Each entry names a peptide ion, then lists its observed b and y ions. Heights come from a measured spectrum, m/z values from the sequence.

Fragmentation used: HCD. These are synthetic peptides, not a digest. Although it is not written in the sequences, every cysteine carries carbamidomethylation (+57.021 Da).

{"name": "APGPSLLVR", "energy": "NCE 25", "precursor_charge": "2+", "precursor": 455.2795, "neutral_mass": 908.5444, "moz": [169.10,175.12,226.12,274.19,323.17,342.72,371.23,387.27,410.20,419.76,500.36,523.29,587.39,636.37,684.44,735.44,741.46,838.51], "intensity": [12,3,5,2,1,13,10,5,1,100,3,1,8,1,14,1,51,4], "annotation": ["b2+","y1+","b3+","y2+","b4+","y6++","y7++","y3+","b5+","y8++","y4+","b6+","y5+","b7+","y6+","b8+","y7+","y8+"]}

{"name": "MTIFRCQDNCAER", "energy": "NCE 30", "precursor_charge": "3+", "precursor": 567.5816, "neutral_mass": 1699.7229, "moz": [175.12,233.10,375.20,535.23,604.75,649.27,678.28,734.82,764.30,785.35,1052.39], "intensity": [14,13,3,3,11,9,57,100,3,82,3], "annotation": ["y1+","b2+","y3+","y4+","y9++","y5+","y10++","y11++","y6+","y12++","y8+"]}

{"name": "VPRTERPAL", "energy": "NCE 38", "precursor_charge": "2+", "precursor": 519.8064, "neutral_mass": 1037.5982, "moz": [132.10,197.13,203.14,300.19,353.23,370.21,418.74,421.75,454.26,456.29,470.27,583.32,585.34,686.38,739.42,842.48,939.54], "intensity": [20,10,8,44,17,96,8,20,30,29,90,31,19,100,12,6,4], "annotation": ["y1+","b2+","y2+","y3+","b3+","b6++","b7++","y7++","b8++","y4+","y8++","b5+","y5+","y6+","b6+","y7+","y8+"]}